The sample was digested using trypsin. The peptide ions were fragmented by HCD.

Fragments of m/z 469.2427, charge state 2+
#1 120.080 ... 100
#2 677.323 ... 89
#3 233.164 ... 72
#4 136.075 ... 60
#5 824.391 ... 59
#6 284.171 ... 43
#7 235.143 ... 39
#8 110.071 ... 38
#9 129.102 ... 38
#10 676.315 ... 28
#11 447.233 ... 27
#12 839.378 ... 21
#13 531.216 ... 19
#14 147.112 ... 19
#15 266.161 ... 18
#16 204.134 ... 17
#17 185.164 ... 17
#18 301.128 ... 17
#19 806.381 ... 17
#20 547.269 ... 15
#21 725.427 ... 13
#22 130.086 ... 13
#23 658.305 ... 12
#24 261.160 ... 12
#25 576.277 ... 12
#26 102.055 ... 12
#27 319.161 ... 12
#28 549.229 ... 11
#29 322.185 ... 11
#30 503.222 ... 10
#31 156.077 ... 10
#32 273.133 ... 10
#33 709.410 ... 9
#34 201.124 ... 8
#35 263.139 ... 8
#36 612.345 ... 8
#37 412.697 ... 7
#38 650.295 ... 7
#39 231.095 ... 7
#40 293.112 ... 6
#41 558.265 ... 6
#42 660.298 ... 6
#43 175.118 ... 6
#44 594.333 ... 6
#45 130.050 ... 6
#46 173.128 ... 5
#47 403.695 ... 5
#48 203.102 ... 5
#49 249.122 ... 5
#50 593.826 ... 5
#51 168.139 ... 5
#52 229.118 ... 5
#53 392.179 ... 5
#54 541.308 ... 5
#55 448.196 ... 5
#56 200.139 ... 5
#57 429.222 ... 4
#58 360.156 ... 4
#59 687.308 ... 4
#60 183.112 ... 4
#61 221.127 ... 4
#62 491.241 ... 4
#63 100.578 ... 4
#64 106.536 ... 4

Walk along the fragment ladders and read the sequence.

For the precursor at m/z 469.2427 in charge state 2+, the neutral mass is 936.471 Da.

y fragments, read from the C-terminus, starting with one water and one proton (19.018):
y1 147.112: +128.094 = K
y2 284.171: +137.059 = H
y3 447.233: +163.062 = Y
y4 576.277: +129.044 = E
y5 677.323: +101.046 = T
y6 824.391: +147.068 = F
Remainder from the last y ion to MH+: 113.09 = L/I

The b ladder begins at 1.007 (a proton) and is read from the N-terminus:
b2 261.160: +260.153 = possibly F + L/I (order not shown)
b4 491.241: +230.081 = possibly E + T (order not shown)
Interval from the last b ion to the full peptide (MH+ less H2O): 428.23 = a gap of unknown composition

Peptide match IFTEYHK; calc. mass 936.471 Da. The steps do not tell L from I, so the letters chosen there are not shown by the ladders.

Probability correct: 99%
Fragment annotation: 120.08 -> imm(F) | 677.32 -> y5 | 233.16 -> a2 | 136.08 -> imm(Y) | 824.39 -> y6 | 284.17 -> y2 | 110.07 -> imm(H) | 129.10 -> y1-H2O | 447.23 -> y3 | 531.22 -> internal TEYH | 147.11 -> y1 | 266.16 -> y2-H2O | 301.13 -> internal YH | 806.38 -> y6-H2O | 130.09 -> y1-NH3 | 261.16 -> b2 | 576.28 -> y4 | 102.06 -> imm(E) | 273.13 -> internal YH-CO | 412.70 -> y6^2+ | 231.10 -> internal TE | 293.11 -> internal EY | 558.27 -> y4-H2O | 660.30 -> y5-NH3 | 403.70 -> y6-H2O^2+ | 203.10 -> internal TE-CO | 249.12 -> internal FT | 429.22 -> y3-H2O | 221.13 -> internal FT-CO | 491.24 -> b4
Probable co-eluting peptide: VYEVEDGK/2 at m/z 469.73, with 204.13 -> y2 | 263.14 -> b2 | 319.16 -> y3 | 392.18 -> b3 | 547.27 -> y5 | 676.32 -> y6 | 839.38 -> y7